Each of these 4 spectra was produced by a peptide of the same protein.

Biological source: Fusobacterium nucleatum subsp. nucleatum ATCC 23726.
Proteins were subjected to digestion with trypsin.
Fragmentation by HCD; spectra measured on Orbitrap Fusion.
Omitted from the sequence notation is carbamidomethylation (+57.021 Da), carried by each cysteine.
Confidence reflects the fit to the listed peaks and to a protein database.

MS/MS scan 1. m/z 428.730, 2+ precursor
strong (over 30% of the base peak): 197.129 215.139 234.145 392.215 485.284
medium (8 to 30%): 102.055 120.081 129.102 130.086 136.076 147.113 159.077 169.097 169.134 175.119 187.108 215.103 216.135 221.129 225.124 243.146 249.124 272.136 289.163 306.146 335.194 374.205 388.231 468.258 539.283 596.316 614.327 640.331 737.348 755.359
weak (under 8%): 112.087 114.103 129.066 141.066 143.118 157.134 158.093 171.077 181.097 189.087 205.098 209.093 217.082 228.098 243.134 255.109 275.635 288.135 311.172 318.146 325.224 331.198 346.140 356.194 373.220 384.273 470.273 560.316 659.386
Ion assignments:
175.119 → y(1) +R
289.163 → y(2) +N
388.231 → y(3) +V
485.284 → y(4) +P
243.146 → y(4)²⁺
614.327 → y(5) +E
243.134 → b(2) +EL
158.093 → y(1)-NH3
272.136 → y(2)-NH3
468.258 → y(4)-NH3
596.316 → y(5)-H2O
225.124 → b(2)-H2O
102.055 → a(1)
215.139 → a(2)
311.172 → int(PVN)
112.087 → R-NH3 immonium
First choice: ELEPVNR
Confidence in the match: 0.99
Another precursor seems to contribute: VDTFGTSK [z=2] - y(1) 147.113, b(2) 215.103, y(2) 234.145, y(3) 335.194, y(4) 392.215, y(5) 539.283, y(6) 640.331, y(7) 755.359

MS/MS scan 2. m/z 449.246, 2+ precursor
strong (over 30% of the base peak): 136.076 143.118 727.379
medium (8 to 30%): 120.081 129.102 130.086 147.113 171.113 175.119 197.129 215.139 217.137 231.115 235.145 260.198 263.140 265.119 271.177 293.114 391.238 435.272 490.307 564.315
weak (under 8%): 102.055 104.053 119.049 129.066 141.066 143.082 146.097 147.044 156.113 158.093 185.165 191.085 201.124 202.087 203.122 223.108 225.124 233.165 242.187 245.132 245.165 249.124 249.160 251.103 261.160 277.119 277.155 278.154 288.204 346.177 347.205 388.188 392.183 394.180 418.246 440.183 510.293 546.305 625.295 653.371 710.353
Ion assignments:
175.119 → y(1) +R
288.204 → y(2) +L
435.272 → y(3) +F
564.315 → y(4) +E
727.379 → y(5) +Y
171.113 → b(2) +AV
158.093 → y(1)-NH3
271.177 → y(2)-NH3
418.246 → y(3)-NH3
546.305 → y(4)-H2O
710.353 → y(5)-NH3
143.118 → a(2)
233.165 → int(FL-CO)
235.145 → int(VY-CO)
249.124 → int(EF-CO)
261.160 → int(FL)
263.140 → int(VY)
265.119 → int(YE-CO)
277.119 → int(EF)
293.114 → int(YE)
392.183 → int(VYE)
440.183 → int(YEF)
102.055 → E immonium
120.081 → F immonium
136.076 → Y immonium
First choice: AVYEFLR
Confidence in the match: 0.99

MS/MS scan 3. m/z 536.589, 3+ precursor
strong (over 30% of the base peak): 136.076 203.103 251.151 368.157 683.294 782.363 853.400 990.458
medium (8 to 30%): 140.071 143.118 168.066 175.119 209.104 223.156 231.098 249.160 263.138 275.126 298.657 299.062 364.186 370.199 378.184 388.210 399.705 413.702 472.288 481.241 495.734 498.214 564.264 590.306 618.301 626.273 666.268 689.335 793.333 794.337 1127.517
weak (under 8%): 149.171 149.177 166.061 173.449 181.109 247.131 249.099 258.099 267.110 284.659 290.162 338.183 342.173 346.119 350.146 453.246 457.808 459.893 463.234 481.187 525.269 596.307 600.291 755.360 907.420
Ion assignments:
175.119 → y(1) +R
338.183 → y(2) +Y
498.214 → y(3) +C
626.273 → y(4) +Q
683.294 → y(5) +G
782.363 → y(6) +V
853.400 → y(7) +A
990.458 → y(8) +H
495.734 → y(8)²⁺
1127.517 → y(9) +H
564.264 → y(9)²⁺
689.335 → y(11)²⁺ +HL
459.893 → y(11)³⁺
231.098 → b(2) +TE
368.157 → b(3) +H
481.241 → b(4) +L
618.301 → b(5) +H
755.360 → b(6) +H
378.184 → b(6)²⁺
413.702 → b(7)²⁺ +A
463.234 → b(8)²⁺ +V
481.187 → y(3)-NH3
666.268 → y(5)-NH3
350.146 → b(3)-H2O
600.291 → b(5)-H2O
203.103 → a(2)
453.246 → a(4)
590.306 → a(5)
181.109 → int(HA-CO)
209.104 → int(HA)
223.156 → int(HL-CO)
247.131 → int(HH-CO)
249.099 → int(EH-H2O)
251.151 → int(HL)
267.110 → int(EH)
275.126 → int(HH)
346.119 → int(GQC)
388.210 → int(HLH)
525.269 → int(HLHH)
136.076 → Y immonium
First choice: TEHLHHAVGQCYR
Confidence in the match: 0.99

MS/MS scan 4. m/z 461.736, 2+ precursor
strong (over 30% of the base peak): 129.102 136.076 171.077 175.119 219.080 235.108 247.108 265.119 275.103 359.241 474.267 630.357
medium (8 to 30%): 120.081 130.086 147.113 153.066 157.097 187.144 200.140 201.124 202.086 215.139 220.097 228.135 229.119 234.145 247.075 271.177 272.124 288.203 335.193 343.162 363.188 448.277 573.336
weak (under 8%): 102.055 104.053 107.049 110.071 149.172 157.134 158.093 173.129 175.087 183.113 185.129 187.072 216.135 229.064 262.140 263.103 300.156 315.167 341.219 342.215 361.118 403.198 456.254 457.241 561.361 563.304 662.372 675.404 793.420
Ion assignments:
175.119 → y(1) +R
288.203 → y(2) +I
359.241 → y(3) +A
474.267 → y(4) +D
573.336 → y(5) +V
630.357 → y(6) +G
793.420 → y(7) +Y
158.093 → y(1)-NH3
271.177 → y(2)-NH3
342.215 → y(3)-NH3
456.254 → y(4)-H2O
457.241 → y(4)-NH3
275.103 → b(2)-H2O
102.055 → a(1)
265.119 → a(2)
129.102 → int(GV-CO)
157.097 → int(GV)
157.134 → int(AI-CO)
185.129 → int(AI)
187.072 → int(DA)
272.124 → int(GVD)
300.156 → int(DAI)
343.162 → int(GVDA)
136.076 → Y immonium
First choice: EYGVDAIR
Confidence in the match: 0.99

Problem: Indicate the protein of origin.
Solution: Valine--tRNA ligase (valS, Q8RHK3).

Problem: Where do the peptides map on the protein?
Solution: TEHLHHAVGQCYR (335-347), EYGVDAIR (545-552), AVYEFLR (641-647), ELEPVNR (839-845).

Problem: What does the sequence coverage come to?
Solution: 35 of its 887 residues (4%).